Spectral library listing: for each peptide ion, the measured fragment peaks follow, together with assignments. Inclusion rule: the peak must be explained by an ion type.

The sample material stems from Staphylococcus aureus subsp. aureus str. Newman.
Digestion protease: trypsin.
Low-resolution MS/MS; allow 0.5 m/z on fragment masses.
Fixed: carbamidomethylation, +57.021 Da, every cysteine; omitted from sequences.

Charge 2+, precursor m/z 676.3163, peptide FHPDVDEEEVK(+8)
  [257.2, 22] a2
  [285.1, 292] b2
  [534.4, 29] y9 2+
  [602.9, 61] y10 2+
  [641.5, 44] y5
  [667.2, 107] precursor-H2O 2+
  [711.4, 20] b6
  [1067.7, 1000] y9
  [1068.6, 57] y9 13C
  [1098.6, 35] b9
Certainty: confident

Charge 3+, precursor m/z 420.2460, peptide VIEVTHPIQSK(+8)
  [137.1, 149] y1-H2O
  [185.1, 102] a2
  [213.2, 69] b2
  [388.6, 105] b7 2+
  [459.4, 75] y8 2+
  [483.1, 46] y4
  [514.7, 161] y9-H2O 2+
  [523.8, 1000] y9 2+
  [580.3, 162] y5 or y10 2+
Certainty: fairly confident

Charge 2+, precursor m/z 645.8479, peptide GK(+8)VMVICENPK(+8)
  [194.1, 85] b2
  [252.1, 82] y2
  [275.1, 125] b3-H2O
  [293.1, 140] b3
  [366.2, 78] y3
  [396.2, 63] a4
  [424.2, 218] b4
  [495.3, 134] y4
  [523.4, 417] b5
  [524.4, 66] b5 13C
  [655.3, 318] y5
  [768.4, 911] y6
  [867.4, 629] y7
  [868.2, 50] y7 13C
  [925.5, 132] b8
  [998.5, 1000] y8
  [1039.5, 126] b9
  [1097.6, 706] y9
Certainty: confident

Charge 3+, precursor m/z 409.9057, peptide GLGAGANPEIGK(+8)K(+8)
  [143.1, 47] a2
  [171.0, 41] b2
  [391.0, 20] y12 3+
  [392.2, 21] y7-H2O 2+
  [465.2, 99] y9 2+
  [500.8, 49] y10 2+
  [529.3, 1000] y11 2+
Certainty: confident